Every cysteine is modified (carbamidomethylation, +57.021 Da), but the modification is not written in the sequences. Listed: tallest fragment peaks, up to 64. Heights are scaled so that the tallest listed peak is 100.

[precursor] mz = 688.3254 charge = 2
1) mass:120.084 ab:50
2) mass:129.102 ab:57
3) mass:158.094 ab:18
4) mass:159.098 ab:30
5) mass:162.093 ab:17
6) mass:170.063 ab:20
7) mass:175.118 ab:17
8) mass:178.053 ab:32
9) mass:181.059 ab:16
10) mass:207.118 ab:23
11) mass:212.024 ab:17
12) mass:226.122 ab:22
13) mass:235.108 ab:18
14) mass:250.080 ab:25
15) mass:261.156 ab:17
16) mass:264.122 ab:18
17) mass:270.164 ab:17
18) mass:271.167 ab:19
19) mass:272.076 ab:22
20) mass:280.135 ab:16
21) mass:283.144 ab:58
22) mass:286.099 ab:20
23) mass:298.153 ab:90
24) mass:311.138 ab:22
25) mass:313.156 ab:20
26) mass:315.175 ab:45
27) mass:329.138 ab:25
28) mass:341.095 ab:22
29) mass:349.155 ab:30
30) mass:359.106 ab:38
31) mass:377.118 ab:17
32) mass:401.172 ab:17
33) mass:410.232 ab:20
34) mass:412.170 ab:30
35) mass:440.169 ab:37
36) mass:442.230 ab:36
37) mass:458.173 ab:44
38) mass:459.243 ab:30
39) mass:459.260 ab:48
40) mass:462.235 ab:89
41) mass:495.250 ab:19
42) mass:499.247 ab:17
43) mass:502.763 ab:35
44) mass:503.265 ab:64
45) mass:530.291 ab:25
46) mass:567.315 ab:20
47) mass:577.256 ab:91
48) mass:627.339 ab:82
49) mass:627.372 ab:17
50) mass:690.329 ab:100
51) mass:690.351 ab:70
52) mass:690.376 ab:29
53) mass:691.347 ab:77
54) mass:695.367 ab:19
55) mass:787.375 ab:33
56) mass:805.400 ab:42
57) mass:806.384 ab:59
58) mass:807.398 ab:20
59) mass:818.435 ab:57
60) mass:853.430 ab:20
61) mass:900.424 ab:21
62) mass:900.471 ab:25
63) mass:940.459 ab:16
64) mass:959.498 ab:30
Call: ECSVLCPAPTNK
Posterior probability: 0.99
Next best: none in contention
Explained intensity: 19%
Bond coverage: 7 of 11
From protein: RIMS-binding protein 3 (Rimbp3, Q3V0F0)
Protein positions: 1391-1402
Observed mass: 1374.636 Da
Peak annotations: 129.102 is y1-H2O+, 261.156 is y2+, 359.106 is b3-H2O+, 377.118 is b3+, 442.230 is y4-NH3+, 458.173 is b4-H2O+, 459.260 is y4+, 530.291 is y5+, 627.339 is y6+, 787.375 is y7+, 900.471 is y8+

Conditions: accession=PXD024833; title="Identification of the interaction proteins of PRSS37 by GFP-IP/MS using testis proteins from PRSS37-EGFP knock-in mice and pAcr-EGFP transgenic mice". The analysed material came from Mus musculus. Proteolysis: trypsin. The peptides were measured on TripleTOF 5600.